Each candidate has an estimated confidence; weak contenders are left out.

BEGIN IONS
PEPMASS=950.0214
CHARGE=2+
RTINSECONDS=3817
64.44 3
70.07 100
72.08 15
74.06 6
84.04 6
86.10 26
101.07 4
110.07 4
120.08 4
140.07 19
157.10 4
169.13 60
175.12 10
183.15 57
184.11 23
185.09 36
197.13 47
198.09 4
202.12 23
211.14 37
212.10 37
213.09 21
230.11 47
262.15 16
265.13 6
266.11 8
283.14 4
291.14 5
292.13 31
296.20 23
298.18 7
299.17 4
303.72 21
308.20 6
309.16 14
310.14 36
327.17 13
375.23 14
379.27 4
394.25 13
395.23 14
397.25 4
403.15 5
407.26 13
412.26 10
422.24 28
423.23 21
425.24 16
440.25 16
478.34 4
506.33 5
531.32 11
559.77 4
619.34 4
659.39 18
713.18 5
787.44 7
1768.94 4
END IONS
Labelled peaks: 175.12 (y1) | 262.15 (y2) | 375.23 (y3) | 531.32 (y5) | 659.39 (y7) | 787.44 (y8) | 230.11 (b2) | 327.17 (b3) | 440.25 (b4) | 212.10 (b2-H2O) | 213.09 (b2-NH3) | 309.16 (b3-H2O) | 310.14 (b3-NH3) | 422.24 (b4-H2O) | 423.23 (b4-NH3) | 619.34 (b6-NH3) | 101.07 (a1) | 202.12 (a2) | 299.17 (a3) | 412.26 (a4) | 157.10 (internal GV) | 169.13 (internal PV-CO) | 183.15 (internal PL-CO) | 197.13 (internal PV) | 211.14 (internal PL) | 296.20 (internal PVV) | 308.20 (internal PLP) | 407.26 (internal PLPV) | 425.24 (internal PVVE) | 70.07 (immonium P) | 72.08 (immonium V) | 74.06 (immonium T) | 84.04 (immonium E-H2O) | 86.10 (immonium L/I) | 120.08 (immonium F)
Peptide: QTPLPVVETFQGAGVISR, 0.99
Modifications: none
Chemical formula: C85H139N23O26
Mass error: +1.1 ppm
Neutral mass: 1898.028 Da

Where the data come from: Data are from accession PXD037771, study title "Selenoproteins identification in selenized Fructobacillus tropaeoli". Sample source (organism): Fructobacillus tropaeoli. Experimental condition: strain: CRL 2034; material: cell-free extract; medium: MRSf; time: 24 h growth; extract: size-exclusion chromatography selenium peak fraction, trypsin digest. Proteolysis was carried out with trypsin. The spectra come from Q Exactive HF, and fragmentation was by HCD.